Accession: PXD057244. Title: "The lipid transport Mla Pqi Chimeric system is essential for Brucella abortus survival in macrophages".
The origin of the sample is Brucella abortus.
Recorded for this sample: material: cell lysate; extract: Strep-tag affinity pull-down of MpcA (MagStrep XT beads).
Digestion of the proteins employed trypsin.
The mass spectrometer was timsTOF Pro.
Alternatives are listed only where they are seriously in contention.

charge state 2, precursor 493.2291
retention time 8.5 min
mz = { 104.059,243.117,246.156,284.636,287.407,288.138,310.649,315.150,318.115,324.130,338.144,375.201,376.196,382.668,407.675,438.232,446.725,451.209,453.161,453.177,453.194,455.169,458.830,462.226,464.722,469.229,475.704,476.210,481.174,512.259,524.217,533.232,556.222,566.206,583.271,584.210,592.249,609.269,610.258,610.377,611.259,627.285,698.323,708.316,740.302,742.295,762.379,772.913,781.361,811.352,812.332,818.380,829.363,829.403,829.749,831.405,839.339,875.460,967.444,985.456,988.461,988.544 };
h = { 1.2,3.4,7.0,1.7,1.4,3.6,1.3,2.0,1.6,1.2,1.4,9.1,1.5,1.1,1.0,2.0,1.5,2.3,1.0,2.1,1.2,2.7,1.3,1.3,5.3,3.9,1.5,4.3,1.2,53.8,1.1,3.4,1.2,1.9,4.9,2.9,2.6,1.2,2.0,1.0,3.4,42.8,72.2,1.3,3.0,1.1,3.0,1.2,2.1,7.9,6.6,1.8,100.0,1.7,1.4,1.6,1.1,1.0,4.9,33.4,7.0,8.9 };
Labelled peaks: {"246.156": "y2+", "375.201": "y3+", "512.259": "y4+", "627.285": "y5+", "698.323": "y6+", "829.363": "y7+", "464.722": "y8++", "288.138": "b3+", "611.259": "b6+", "740.302": "b7+", "609.269": "y5-H2O+", "610.258": "y5-NH3+", "812.332": "y7-NH3+", "985.456": "prec+", "318.115": "internal MAD", "324.130": "internal ADH", "338.144": "internal HEA", "453.177": "internal ADHE", "455.169": "internal MADH"}
Ranking:
1. GVMADHEAR [almost certain, 99%]
Mods: none | Elemental formula: C39H64N14O14S | Calculated monoisotopic mass: 984.4447 Da | Precursor error: -1.1 ppm | Explained intensity: 78% | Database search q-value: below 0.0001 | Precursor neutral mass: 984.444 Da | Residues whose order the peaks leave open: A8-R9